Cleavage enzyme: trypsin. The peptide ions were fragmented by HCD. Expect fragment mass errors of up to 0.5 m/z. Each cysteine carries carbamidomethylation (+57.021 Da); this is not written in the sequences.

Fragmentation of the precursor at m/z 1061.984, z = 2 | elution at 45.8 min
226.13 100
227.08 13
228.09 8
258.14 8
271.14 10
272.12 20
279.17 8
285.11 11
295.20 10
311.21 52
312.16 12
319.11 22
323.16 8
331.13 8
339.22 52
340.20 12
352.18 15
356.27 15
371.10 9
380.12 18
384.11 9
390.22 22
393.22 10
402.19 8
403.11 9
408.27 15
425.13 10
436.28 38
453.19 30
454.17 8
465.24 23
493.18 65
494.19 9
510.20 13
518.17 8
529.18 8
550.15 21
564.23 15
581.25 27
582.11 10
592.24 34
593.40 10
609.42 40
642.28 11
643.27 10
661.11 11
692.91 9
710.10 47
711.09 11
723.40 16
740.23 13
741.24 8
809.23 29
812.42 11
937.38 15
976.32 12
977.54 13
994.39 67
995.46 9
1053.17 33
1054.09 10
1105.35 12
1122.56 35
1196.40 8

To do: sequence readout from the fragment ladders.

Charge 2+ and m/z 1061.984 put the neutral mass of the precursor at 2121.953 Da.

With water plus a proton (19.018) as the starting point, the y ladder from the C-terminus reads:
y(n) 319.11: +300.09 = a gap that may be H + Y, or N + W (this step gives no order)
y(n) 390.22: +71.11 = A
y(n) 550.15: +159.93 = C(+57.02)
y(n) 710.10: +159.95 = C(+57.02)
y(n) 809.23: +99.13 = V
y(n) 937.38: +128.15 = K/Q
y(n) 994.39: +57.01 = G
y(n) 1122.56: +128.17 = K/Q
Mass difference, last y ion to MH+: 1000.40 = a gap (residues unknown)

For the b series, read from the N-terminus and start from a proton (1.007):
b(n) 226.13: +225.12 = a gap that may be K/Q + P (this step gives no order)
b(n) 339.22: +113.09 = L/I
b(n) 453.19: +113.97 = N
b(n) 510.20: +57.01 = G
b(n) 609.42: +99.22 = V
b(n) 740.23: +130.81 = M

b 740.23 plus y 1122.56 differs from the neutral mass plus two protons by 261.18 = a gap that may be C(+57.02) + T, or F + N, or M(+15.99) + N (this step gives no order)

So far the sequence reads (225.12 Da)LNGVM(261.18 Da)(K/Q)G(K/Q)VCCA(300.09 Da), with masses in place of the unread parts. Each L may be isoleucine.

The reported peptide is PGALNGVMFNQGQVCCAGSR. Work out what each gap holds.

- PGA: calculated 225.111, observed 225.12
- FN: calculated 261.111, observed 261.18
- GSR: calculated 300.155, observed 300.09
Total: 2121.951 Da calculated, 2121.953 Da from the precursor.

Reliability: near certain
Peak assignments: {"226.13": "b3", "311.21": "a4", "319.11": "y3", "339.22": "b4", "390.22": "y4", "436.28": "b5-NH3", "453.19": "b5", "454.17": "b5 M+1", "493.18": "b6-NH3", "494.19": "b6-NH3 M+1", "510.20": "b6", "550.15": "y5", "581.25": "a7", "592.24": "b7-NH3", "593.40": "b7-NH3 M+1", "609.42": "b7", "710.10": "y6", "711.09": "y6 M+1", "723.40": "b8-NH3", "740.23": "b8", "741.24": "b8 M+1", "809.23": "y7", "937.38": "y8", "994.39": "y9", "995.46": "y9 M+1", "1053.17": "precursor-H2O^2", "1122.56": "y10"}